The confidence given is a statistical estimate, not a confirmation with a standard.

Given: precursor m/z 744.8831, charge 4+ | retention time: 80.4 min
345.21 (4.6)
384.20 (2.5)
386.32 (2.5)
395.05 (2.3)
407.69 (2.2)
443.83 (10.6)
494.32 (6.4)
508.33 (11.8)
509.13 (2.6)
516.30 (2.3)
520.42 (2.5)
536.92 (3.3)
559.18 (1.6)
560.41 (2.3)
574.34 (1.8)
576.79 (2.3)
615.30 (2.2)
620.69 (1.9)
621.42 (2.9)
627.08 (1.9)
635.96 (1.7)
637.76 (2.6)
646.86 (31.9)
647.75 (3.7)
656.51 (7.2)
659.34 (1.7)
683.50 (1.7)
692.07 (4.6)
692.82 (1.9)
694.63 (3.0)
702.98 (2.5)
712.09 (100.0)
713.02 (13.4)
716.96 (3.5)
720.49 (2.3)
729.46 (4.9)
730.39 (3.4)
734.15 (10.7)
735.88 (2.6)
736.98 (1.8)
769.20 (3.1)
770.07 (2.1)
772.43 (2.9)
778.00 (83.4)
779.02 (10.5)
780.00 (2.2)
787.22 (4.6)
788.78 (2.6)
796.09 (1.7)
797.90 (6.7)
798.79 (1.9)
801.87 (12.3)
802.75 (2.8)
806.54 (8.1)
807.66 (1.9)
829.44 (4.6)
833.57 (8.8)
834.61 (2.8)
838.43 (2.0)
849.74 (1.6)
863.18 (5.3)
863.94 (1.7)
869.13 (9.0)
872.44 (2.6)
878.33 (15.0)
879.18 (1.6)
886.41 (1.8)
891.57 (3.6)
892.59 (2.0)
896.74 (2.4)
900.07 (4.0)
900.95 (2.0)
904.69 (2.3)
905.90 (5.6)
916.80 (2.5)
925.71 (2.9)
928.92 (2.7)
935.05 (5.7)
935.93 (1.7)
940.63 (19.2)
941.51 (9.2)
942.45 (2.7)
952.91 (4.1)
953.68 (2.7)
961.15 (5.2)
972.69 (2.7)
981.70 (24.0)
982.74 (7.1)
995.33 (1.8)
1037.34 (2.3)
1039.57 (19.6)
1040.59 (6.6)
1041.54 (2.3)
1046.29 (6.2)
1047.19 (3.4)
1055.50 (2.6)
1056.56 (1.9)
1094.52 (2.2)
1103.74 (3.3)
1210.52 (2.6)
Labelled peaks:
772.43 → y7
829.44 → y8
1039.57 → y10
712.09 → y14^2+
833.57 → y17^2+
869.13 → y18^2+
981.70 → y21^2+
878.33 → y28^3+
345.21 → b1
516.30 → b4
615.30 → b5
443.83 → b7^2+
508.33 → b8^2+
778.00 → b15^2+
806.54 → b16^2+
646.86 → b19^3+
801.87 → b24^3+
1040.59 → y10 13C
Suggested sequence: (tmt)-DGGGVRDEGPAAAGDGLGRPLGPTPSQSR (prob. 0.99)
Calculated mass: 2975.5012 Da
Error: +0.7 ppm
Bonds covered: 13 of 28
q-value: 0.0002
Source protein: Solute carrier family 12 member 2 (SLC12A2, P55011)
Organism: Homo sapiens
Observed mass: 2975.503 Da
Stretches of unproven order: R6-D7, G9-A11, A13-D15, L17-R19, P20-L21, P23-T24, P25-R29

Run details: This one is from Homo sapiens. Digestion: trypsin. Instrument = Orbitrap Fusion; fragmentation = CID. Fragment m/z values are accurate only to about 0.5.